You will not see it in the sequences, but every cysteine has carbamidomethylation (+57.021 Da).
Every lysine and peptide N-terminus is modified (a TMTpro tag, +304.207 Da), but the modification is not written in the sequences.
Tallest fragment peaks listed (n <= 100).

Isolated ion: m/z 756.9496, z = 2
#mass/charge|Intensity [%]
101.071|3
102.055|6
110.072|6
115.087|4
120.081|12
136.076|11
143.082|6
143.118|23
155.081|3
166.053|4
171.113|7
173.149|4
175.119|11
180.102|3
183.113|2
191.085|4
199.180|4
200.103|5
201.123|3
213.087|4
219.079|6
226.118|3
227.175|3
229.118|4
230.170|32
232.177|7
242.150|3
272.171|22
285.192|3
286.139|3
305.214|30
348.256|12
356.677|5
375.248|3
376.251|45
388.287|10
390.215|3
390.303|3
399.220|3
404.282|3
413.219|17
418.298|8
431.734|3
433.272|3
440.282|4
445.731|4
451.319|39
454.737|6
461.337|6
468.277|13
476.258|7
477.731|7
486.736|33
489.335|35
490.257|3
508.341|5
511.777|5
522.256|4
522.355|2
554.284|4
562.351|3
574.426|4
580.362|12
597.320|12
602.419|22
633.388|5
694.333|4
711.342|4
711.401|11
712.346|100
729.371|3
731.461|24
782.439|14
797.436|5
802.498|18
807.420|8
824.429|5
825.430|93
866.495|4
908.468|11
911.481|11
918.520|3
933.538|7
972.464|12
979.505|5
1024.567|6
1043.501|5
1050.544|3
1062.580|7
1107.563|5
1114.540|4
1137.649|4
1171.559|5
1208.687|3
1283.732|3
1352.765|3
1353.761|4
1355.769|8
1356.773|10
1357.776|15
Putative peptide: ALIEAMEK 0.99
Explained intensity: 31% | Bonds covered: 7 of 7 | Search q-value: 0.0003
What each peak is:
376.251: b1
451.319: y1
489.335: b2
305.214: cleaved tag
731.461: b4
602.419: b3
802.498: b5
782.439: y4
580.362: y2
348.256: a1
711.401: y3
911.481: y5
933.538: b6
1062.580: b7
1024.567: y6
461.337: a2
102.055: imm E
574.426: a3
1137.649: y7
562.351: y2-H2O

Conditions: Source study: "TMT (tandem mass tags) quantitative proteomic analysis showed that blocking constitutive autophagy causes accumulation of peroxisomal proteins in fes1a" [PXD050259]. The origin of the sample is Arabidopsis thaliana. Recorded for this sample: material: seedlings; medium: MS solid medium. Protein digestion was performed with trypsin. MS2 spectra: HCD, acquired on Q Exactive HF.